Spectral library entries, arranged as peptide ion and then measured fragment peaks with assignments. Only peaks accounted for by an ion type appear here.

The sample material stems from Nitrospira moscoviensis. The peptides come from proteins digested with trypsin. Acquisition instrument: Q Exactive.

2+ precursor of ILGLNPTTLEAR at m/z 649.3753
102.055   22 imm. E
175.119   52 y(1)
199.179   79 a(2)
227.174   59 b(2)
246.155   30 y(2)
284.195   60 b(3)
285.153   10 internal GLN
394.216   27 y(7)(2+)
398.240   17 internal LGLN
787.425   100 y(7)
901.475   53 y(8)
1071.559   52 y(10)
Confidence: 0.99

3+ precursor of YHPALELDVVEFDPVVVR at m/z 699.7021
175.118   40 y(1)
301.128   17 b(2)
411.223   13 internal PALE
569.373   100 y(5)
582.298   10 b(5)
639.334   25 internal PALELD
684.405   20 y(6)
711.345   15 b(6)
831.466   23 y(7)
939.450   30 b(8)
960.513   35 y(8)
1038.526   20 b(9)
1059.582   17 y(9)
Confidence: 0.99

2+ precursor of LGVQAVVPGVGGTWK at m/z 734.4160
129.102   12 y(1)-18
143.118   3 a(2)
147.112   5 y(1)
155.081   4 internal PG
157.096   7 internal GV
159.091   6 imm. W
171.112   11 b(2)
172.107   6 internal QA-28
197.128   3 internal VP
200.103   5 internal QA
228.133   10 internal VQ
242.185   2 a(3)
254.149   6 internal VPG
270.181   13 b(3)
285.154   9 internal GVQ
299.171   17 internal VQA
311.171   4 internal PGVG
333.190   6 y(2)
353.217   5 internal VVPG
356.191   12 internal GVQA
380.229   2 b(4)-18
381.211   6 b(4)-17
398.238   6 b(4)
401.213   3 y(8)(2+)
434.240   4 y(3)
452.244   7 b(5)-17
469.273   8 b(5)
530.262   3 y(5)-18
548.278   15 y(5)
568.341   4 b(6)
590.823   3 y(12)-18(2+)
647.349   5 y(6)
704.367   5 y(7)
783.407   12 y(8)-18
801.421   100 y(8)
882.476   5 y(9)-18
900.486   23 y(9)
999.545   9 y(10)
1070.607   9 y(11)
1181.618   3 y(12)-17
Confidence: 0.99